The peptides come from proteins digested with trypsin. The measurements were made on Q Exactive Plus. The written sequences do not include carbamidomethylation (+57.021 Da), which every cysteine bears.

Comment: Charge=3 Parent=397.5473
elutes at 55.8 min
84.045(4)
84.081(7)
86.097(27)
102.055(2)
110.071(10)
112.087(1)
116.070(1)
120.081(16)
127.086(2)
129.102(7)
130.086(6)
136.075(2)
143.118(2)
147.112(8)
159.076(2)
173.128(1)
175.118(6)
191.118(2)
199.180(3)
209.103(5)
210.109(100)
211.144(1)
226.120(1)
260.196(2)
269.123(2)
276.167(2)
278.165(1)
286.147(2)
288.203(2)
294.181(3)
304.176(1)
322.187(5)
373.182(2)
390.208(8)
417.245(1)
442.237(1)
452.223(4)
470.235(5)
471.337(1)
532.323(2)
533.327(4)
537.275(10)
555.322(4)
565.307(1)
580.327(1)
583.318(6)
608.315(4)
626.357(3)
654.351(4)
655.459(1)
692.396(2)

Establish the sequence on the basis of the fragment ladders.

The 3+ precursor at m/z 397.5473 corresponds to a neutral mass of 1189.620 Da.

From the C-terminus, the y series, with water plus one proton (19.018) as its origin:
y1 175.118: +156.100 = R
y2 276.167: +101.049 = T
y3 390.208: +114.041 = N
y4 537.275: +147.067 = F
y5 608.315: +71.040 = A
Last y ion to MH+: 582.31 = an unread stretch

Reading from the N-terminal end, the b series starts at a proton (1.007):
b2 286.147: +285.140 = tentatively E + R, or V + W, order unknown
b4 470.235: +184.088 = tentatively P + S, order unknown
b5 583.318: +113.083 = L/I
b6 654.351: +71.033 = A

Putting the steps together: [285.140][184.088]LAFNTR. This is not a full sequence. Mass does not tell L from I, so L stands for either.

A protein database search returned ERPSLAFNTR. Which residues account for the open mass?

ER accounts for the 285.140 gap (calc. 285.144).
PS accounts for the 184.088 gap (calc. 184.085).
Total: 1189.620 Da calculated, 1189.620 Da from the precursor.

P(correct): 0.99
Matched peaks: y1 (175.118), y2 (276.167), y3 (390.208), y4 (537.275), y5 (608.315), b2 (286.147), b4 (470.235), b5 (583.318), b6 (654.351), y3-NH3 (373.182), b2-NH3 (269.123), b4-H2O (452.223), b5-H2O (565.307), a1 (102.055), a4 (442.237), a5 (555.322), a6 (626.357), E-H2O immonium (84.045), L/I immonium (86.097), R-NH3 immonium (112.087), F immonium (120.081)